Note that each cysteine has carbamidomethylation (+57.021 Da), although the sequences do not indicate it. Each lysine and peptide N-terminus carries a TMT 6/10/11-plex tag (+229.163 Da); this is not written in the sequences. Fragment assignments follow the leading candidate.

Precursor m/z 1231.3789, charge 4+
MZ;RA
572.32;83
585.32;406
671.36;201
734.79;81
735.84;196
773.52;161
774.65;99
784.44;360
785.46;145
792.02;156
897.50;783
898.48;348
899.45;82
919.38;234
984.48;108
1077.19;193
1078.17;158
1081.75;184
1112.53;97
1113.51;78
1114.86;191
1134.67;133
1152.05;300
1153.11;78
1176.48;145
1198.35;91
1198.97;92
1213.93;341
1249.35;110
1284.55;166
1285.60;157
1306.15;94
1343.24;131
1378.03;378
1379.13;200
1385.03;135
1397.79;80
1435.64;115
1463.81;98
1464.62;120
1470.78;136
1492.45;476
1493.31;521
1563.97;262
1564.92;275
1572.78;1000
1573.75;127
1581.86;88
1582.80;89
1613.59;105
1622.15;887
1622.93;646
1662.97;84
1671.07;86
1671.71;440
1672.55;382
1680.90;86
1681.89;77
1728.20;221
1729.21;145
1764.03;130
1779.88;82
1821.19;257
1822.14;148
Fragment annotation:
| m/z | ion |
|---|---|
| 773.52 | y7 |
| 1284.55 | y12 |
| 1470.78 | y13 |
| 735.84 | y13^2 |
| 1077.19 | y18^2 |
| 1134.67 | y19^2 |
| 1249.35 | y22^2 |
| 1306.15 | y23^2 |
| 1378.03 | y25^2 |
| 1435.64 | y26^2 |
| 1463.81 | y27^2 |
| 1492.45 | y28^2 |
| 1622.15 | y30^2 |
| 1081.75 | y30^3 |
| 1671.71 | y31^2 |
| 1114.86 | y31^3 |
| 1728.20 | y32^2 |
| 1821.19 | y34^2 |
| 671.36 | b5 |
| 784.44 | b6 |
| 897.50 | b7 |
| 984.48 | b8 |
| 1112.53 | b9 |
| 585.32 | b10^2 |
| 1397.79 | b12 |
| 1581.86 | b14 |
| 1680.90 | b15 |
| 1779.88 | b16 |
| 1152.05 | b32^3 or y32^3 |
| 1213.93 | b23^2 or b33^3 |
| 1564.92 | b14-NH3 or b43^3 |
| 774.65 | y7 13C |
| 785.46 | b6 13C |
| 898.48 | b7 13C |
| 1113.51 | b9 13C |
| 1285.60 | y12 13C |
| 1582.80 | b14 13C |
| 1681.89 | b15 13C |
Candidate: QAAGNLISQGIDALVVCGGDGSLTGADLFRHEWPSLVDELVAEGR - 0.98
Mods: only the fixed ones | Monoisotopic mass: 4921.4872 Da | Mass error: -0.1 ppm | Matched intensity: 61% | Protein's organism: Saccharomyces cerevisiae | Residues whose order the peaks leave open: Q1-N5, G21-S22, T24-A26, L28-E32, P34-D38, E39-R45

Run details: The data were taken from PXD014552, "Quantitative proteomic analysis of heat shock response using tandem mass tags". The analysed material came from Saccharomyces cerevisiae. Sample details: run type: fraction series; method: TMT 2-plex, multinotch SPS-MS3, Orbitrap Fusion; fraction: super-fraction 10. Fragment tolerance: 0.5 m/z.